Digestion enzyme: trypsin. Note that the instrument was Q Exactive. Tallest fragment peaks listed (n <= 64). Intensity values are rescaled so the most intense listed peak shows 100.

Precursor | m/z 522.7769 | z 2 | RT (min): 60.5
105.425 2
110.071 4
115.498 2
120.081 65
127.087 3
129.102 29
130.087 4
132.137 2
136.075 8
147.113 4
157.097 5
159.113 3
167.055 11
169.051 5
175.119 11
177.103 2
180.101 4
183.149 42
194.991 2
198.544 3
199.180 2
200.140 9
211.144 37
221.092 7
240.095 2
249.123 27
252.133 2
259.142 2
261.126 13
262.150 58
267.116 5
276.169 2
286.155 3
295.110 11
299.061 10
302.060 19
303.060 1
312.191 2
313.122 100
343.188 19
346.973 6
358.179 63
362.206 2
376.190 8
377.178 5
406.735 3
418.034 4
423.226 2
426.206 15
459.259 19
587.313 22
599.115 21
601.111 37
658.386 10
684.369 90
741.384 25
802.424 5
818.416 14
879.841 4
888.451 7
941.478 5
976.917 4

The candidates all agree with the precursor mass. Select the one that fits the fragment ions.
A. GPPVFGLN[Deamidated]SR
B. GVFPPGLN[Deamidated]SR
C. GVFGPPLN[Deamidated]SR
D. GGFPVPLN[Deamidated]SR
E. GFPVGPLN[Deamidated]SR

GVFGPPLN[Deamidated]SR, listed as C. Series b and y, matched ions: 4 for A, 6 for B, 8 for C, 4 for D and 4 for E.

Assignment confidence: secure, 98%
Interpreted peaks: 120.08 is immonium F, 129.10 is a2, 157.10 is b2, 175.12 is y1, 252.13 is internal-GPP, 262.15 is y2, 276.17 is a3, 286.16 is b3-H2O, 377.18 is y3, 423.23 is internal-PPLN[Deamidated], 587.31 is y5, 684.37 is y6, 741.38 is y7, 888.45 is y8